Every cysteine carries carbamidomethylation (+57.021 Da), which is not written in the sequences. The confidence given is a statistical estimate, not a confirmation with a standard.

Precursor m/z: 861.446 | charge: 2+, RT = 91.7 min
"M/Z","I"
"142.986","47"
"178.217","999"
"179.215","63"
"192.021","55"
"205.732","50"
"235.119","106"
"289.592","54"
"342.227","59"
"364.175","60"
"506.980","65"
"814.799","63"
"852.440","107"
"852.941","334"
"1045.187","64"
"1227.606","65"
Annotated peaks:
b2: 235.119
b3-H2O: 364.175
p-H2O++: 852.440
p-NH3++: 852.941
y10: 1227.606
Ranked matches:
- HPFLVNLFACFQTK	0.60

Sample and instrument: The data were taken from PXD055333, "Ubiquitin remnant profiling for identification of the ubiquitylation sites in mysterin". The material is from Homo sapiens. Enzyme: trypsin. Run on Orbitrap Fusion Lumos, fragmented with HCD.